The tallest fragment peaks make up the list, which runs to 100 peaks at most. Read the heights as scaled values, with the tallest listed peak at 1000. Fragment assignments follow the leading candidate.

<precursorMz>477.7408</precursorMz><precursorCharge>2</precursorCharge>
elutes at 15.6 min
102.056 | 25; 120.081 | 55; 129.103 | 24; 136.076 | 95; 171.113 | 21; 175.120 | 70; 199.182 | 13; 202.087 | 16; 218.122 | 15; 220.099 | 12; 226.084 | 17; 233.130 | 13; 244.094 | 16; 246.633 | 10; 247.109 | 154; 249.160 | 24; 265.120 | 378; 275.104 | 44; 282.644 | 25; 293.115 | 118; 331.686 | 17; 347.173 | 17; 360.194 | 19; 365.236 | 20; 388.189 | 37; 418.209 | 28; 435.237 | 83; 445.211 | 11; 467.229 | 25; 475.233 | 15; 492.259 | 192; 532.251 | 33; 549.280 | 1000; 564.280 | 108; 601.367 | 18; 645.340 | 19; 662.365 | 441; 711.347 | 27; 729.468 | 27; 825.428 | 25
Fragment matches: y1 +R = 175.12, y3 +PY = 435.24, y4 +G = 492.26, y4++ = 246.63, y5 +G = 549.28, y6 +L = 662.37, y6++ = 331.69, y7 +Y = 825.43, b2 +EY = 293.12, y3-NH3 = 418.21, y4-NH3 = 475.23, y5-NH3 = 532.25, y6-NH3 = 645.34, b2-H2O = 275.10, b3-H2O = 388.19, b4-H2O = 445.21, a1 = 102.06, a2 = 265.12, LG internal = 171.11, imm(Y) = 136.08
Proposed peptides:
  EYLGGPYR (0.99)
Chemical formula: C44H63N11O13 | Mass error: +6.7 ppm | Intensity explained: 81% | Taxon: Acididesulfobacillus acetoxydans | Stretches of unproven order: P6-Y7

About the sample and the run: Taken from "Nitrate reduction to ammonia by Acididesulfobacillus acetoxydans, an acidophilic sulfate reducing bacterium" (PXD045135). Sample species: Acididesulfobacillus acetoxydans. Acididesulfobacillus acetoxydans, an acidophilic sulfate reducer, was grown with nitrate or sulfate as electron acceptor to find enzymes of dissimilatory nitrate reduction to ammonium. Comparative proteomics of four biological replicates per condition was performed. Sample details: strain: DSM 29876; material: cells; medium: anoxic basal medium with glycerol and yeast extract; time: mid-exponential phase; treatment: nitrate as electron acceptor (20 mM nitrate). The peptides result from digestion with trypsin. Recorded with HCD fragmentation (instrument: Orbitrap Exploris 480).